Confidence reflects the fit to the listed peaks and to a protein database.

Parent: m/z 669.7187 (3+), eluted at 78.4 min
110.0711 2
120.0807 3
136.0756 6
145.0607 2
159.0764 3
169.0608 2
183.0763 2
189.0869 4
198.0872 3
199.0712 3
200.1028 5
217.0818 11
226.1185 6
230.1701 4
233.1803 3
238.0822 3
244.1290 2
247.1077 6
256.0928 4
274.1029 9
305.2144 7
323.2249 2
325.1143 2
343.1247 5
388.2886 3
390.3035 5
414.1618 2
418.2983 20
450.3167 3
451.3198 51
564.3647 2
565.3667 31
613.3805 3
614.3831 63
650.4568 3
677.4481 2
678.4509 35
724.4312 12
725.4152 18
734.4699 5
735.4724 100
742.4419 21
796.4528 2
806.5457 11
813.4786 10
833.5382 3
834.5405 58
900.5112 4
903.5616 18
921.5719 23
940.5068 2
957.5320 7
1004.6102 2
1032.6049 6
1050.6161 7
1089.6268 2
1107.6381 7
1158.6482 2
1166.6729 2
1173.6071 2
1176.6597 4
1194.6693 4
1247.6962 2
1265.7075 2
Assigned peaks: immonium F = 120.0807, immonium Y = 136.0756, int(GS) = 145.0607, int(SA) = 159.0764, int(SE-CO) = 189.0869, int(SE-H2O) = 199.0712, int(AQ) = 200.1028, int(SE) = 217.0818, int(GVS-H2O) = 226.1185, int(GVS) = 244.1290, int(SEG-H2O) = 256.0928, int(SEG) = 274.1029, whole tag = 305.2144, a_1 = 390.3035, b_1 = 418.2983, y_1 = 451.3198, b_2 = 565.3667, y_2 = 614.3831, a_3 = 650.4568, b_3 = 678.4509, y_3-H2O = 724.4312, y_3-NH3 = 725.4152, b_4 = 735.4724, y_3 = 742.4419, y_4-NH3 = 796.4528, a_5 = 806.5457, y_4 = 813.4786, b_5 = 834.5405, y_5 = 900.5112, b_6-H2O = 903.5616, b_6 = 921.5719, y_6-NH3 = 940.5068, y_6 = 957.5320, b_7-H2O = 1032.6049, b_7 = 1050.6161, b_8-H2O = 1089.6268, b_8 = 1107.6381, a_9 = 1166.6729, y_8 = 1173.6071, b_9-H2O = 1176.6597, b_9 = 1194.6693, b_10-H2O = 1247.6962, b_10 = 1265.7075
Proposed sequence: [TMTpro]-IFLGVSEGSAQYK[TMTpro]
Confidence: 99%
Other candidates: nothing close
PTMs: a TMTpro tag on the N-terminus and a TMTpro tag on K13 | Formula: C80[13C]14H149N17[15N]4O26 | Calculated monoisotopic mass: 2006.1334 Da | Mass error: +0.4 ppm | Backbone bonds with an ion: 12 of 12 | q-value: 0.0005 | From protein: Ryanodine receptor 2 (Ryr2, B0LPN4) | Species: Rattus norvegicus | Precursor neutral mass: 2006.134 Da

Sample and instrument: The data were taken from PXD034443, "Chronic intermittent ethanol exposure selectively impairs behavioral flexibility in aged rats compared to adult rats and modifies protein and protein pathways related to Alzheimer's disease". Sample species: Rattus norvegicus. Experimental condition: material: hippocampus; time: aged (70 weeks old at start); tmt mix: ethanol gavage and water gavage rats; fraction: 5. The proteins had been digested by trypsin. The mass spectrometer was Q Exactive HF.